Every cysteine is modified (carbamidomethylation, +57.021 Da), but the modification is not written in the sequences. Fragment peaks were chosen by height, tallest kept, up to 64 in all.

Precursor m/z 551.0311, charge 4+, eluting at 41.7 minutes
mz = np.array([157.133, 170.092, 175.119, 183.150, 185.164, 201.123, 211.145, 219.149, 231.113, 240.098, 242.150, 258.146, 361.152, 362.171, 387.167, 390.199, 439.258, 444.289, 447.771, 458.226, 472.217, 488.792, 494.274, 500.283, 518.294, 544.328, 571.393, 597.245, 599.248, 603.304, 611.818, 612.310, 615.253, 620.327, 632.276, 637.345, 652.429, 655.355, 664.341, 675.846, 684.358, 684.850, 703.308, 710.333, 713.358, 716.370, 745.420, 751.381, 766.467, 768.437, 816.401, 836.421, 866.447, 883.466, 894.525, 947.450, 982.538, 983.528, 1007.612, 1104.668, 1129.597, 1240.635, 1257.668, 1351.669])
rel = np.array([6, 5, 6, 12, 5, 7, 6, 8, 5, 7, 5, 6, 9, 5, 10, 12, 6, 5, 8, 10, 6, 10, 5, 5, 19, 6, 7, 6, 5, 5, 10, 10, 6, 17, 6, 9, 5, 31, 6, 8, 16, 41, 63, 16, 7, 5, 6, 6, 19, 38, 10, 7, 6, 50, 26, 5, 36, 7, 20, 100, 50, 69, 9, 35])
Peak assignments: 242.150 -> internal-LQ | 258.146 -> y2-18 | 362.171 -> internal-FVD | 390.199 -> y3 | 458.226 -> internal-KEEA | 494.274 -> internal-DLHK | 500.283 -> y4-18 | 518.294 -> y4 | 615.253 -> b5-17 | 620.327 -> y10-18(2+) | 632.276 -> b5 | 637.345 -> y5-18 | 655.355 -> y5 | 684.358 -> y11-18(2+) | 684.850 -> y11-17(2+) | 703.308 -> b6 | 768.437 -> y6 | 816.401 -> b7 | 866.447 -> y7-17 | 883.466 -> y7 | 982.538 -> y8 | 1129.597 -> y9 | 1240.635 -> y10-17 | 1257.668 -> y10
Possible peptides: {"NMKEEALQQFVDLHKNEK": "very high, 99%"}
Molecular formula: C95H153N27O31S
Calculated mass: 2200.0947 Da
Mass error: +0.3 ppm
Explained intensity: 54%
Cleavages seen: 11 of 17
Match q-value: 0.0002
Precursor neutral mass: 2200.095 Da

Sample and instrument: Sample source (organism): Candida albicans. The sample: strain: T0; genotype: wild type; material: cells; medium: YPD; time: exponential phase (OD 1.0-1.5). The peptides result from digestion with trypsin. Measurements were performed with Q Exactive as the instrument.